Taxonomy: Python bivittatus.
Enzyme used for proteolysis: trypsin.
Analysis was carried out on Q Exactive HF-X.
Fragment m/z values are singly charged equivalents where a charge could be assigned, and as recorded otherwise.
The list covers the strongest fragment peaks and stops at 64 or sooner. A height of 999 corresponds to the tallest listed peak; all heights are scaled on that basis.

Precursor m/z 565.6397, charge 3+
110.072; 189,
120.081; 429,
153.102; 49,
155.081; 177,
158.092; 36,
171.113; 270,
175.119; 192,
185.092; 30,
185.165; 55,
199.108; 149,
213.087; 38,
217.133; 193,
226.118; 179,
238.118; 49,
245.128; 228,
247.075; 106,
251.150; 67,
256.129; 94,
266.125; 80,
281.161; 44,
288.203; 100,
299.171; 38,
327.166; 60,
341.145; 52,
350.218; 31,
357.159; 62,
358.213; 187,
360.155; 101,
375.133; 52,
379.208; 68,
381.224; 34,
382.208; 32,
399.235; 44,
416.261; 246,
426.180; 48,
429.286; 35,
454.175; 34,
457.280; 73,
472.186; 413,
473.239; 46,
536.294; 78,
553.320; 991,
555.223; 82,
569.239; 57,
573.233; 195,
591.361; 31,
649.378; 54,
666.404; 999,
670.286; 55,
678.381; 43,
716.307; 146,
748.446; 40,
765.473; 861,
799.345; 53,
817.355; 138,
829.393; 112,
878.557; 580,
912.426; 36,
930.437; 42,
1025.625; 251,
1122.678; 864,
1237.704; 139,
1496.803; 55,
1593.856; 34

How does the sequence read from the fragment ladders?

Precursor m/z = 565.6397, charge = 3+, neutral mass = 1693.897 Da.

y series | from C-terminus | start H2O + H+ (19.018):
y1 175.119: +156.101 = R
y2 288.203: +113.084 = L/I
y3 416.261: +128.058 = Q
y4 553.320: +137.059 = H
y5 666.404: +113.084 = L/I
y6 765.473: +99.069 = V
y7 878.557: +113.084 = L/I
y8 1025.625: +147.068 = F
y9 1122.678: +97.053 = P
y10 1237.704: +115.026 = D
y? 1496.803: +259.099 = a gap consistent with C(+57.02) + V, or M + Q
y? 1593.856: +97.053 = P
From the last y ion up to MH+: 101.05 = T

Reading the b ions from the N-terminus, with a proton (1.007) as the start:
b2 199.108: +198.101 = a gap consistent with P + T
b3 256.129: +57.021 = G
b4 327.166: +71.037 = A
b6 573.233: +246.067 = a gap consistent with D + M
b7 670.286: +97.053 = P
b8 817.355: +147.069 = F
b9 930.437: +113.082 = L/I

Joining the ladders at b 327.166 and y 1237.704: 131.04 = M

Match = TPGAMDPFLVLHQLR, mass (calc.) = 1693.897 Da. The steps do not tell L from I, so the letters chosen there are not shown by the ladders.

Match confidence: 0.99
Labelled peaks: immonium H at 110.072, immonium F at 120.081, internal PG at 155.081, y1-NH3 at 158.092, a2 at 171.113, y1 at 175.119, internal DP-CO at 185.092, b2 at 199.108, internal DP at 213.087, internal PF-CO at 217.133, internal PGA at 226.118, b3-H2O at 238.118, internal PF at 245.128, internal MD at 247.075, internal LH at 251.150, b3 at 256.129, internal HQ at 266.125, y2 at 288.203, a4 at 299.171, b4 at 327.166, internal VLH at 350.218, internal PGAM at 357.159, internal PFL at 358.213, internal DPF at 360.155, internal GAMD at 375.133, internal LHQ at 379.208, y3-NH3 at 399.235, y3 at 416.261, internal PFLV at 457.280, internal PGAMD at 472.186, internal DPFL at 473.239, y4-NH3 at 536.294, y4 at 553.320, b6-H2O at 555.223, internal PGAMDP at 569.239, b6 at 573.233, y5-NH3 at 649.378, y5 at 666.404, b7 at 670.286, y6-NH3 at 748.446, y6 at 765.473, b8-H2O at 799.345, b8 at 817.355, y7 at 878.557, b9-H2O at 912.426, b9 at 930.437, y8 at 1025.625, y9 at 1122.678, y10 at 1237.704, y13 at 1496.803, y14 at 1593.856